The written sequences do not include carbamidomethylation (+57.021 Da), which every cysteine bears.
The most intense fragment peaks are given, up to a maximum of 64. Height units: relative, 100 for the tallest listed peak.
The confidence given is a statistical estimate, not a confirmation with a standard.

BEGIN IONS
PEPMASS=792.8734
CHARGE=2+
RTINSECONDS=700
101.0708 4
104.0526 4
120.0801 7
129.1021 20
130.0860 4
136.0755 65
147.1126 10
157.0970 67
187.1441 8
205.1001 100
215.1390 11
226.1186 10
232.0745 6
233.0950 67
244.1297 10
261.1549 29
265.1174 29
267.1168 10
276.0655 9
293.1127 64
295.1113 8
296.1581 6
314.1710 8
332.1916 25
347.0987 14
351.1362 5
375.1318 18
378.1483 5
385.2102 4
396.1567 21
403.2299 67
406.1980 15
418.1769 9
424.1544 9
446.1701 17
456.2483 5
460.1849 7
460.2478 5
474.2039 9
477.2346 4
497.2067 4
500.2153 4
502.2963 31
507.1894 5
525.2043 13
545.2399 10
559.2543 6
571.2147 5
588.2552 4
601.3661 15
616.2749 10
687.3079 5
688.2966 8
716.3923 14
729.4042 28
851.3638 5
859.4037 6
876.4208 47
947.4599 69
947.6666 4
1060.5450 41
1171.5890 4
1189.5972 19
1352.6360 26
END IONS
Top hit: TMYELACDVVAANK (confident)
Calculated monoisotopic mass: 1583.7324 Da
Error: -0.1 ppm
Intensity explained: 81%
Neutral mass: 1583.732 Da
Residues the ladder does not order: T1-M2
Matched peaks: imm(M) (104.0526), y1-18 (129.1021), y1-17 (130.0860), imm(Y) (136.0755), y1 (147.1126), a2 (205.1001), int(AC) (232.0745), b2 (233.0950), y2-17 (244.1297), y2 (261.1549), int(YE-28) (265.1174), int(MY-28) (267.1168), int(CD) (276.0655), int(YE) (293.1127), int(MY) (295.1113), int(ELA-18) (296.1581), int(ELA) (314.1710), y3 (332.1916), int(ACD) (347.0987), int(CDV) (375.1318), b3-18 (378.1483), int(DVVA) (385.2102), b3 (396.1567), y4 (403.2299), int(YEL) (406.1980), int(MYE) (424.1544), int(ACDV) (446.1701), int(LACD) (460.1849), int(ELAC) (474.2039), int(YELA) (477.2346), a4 (497.2067), y5 (502.2963), b4-18 (507.1894), b4 (525.2043), y6 (601.3661), y7 (716.3923), y8-17 (859.4037), y8 (876.4208), y9 (947.4599), y10 (1060.5450), y11-18 (1171.5890), y11 (1189.5972), y12 (1352.6360)

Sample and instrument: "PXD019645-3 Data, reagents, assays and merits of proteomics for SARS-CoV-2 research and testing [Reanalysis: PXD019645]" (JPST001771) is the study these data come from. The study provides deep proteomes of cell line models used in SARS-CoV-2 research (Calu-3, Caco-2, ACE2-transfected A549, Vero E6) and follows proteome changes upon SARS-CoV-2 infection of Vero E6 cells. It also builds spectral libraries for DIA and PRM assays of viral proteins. Sample conditions: material: cells. The peptides result from digestion with trypsin. MS/MS acquired on Orbitrap Fusion Lumos.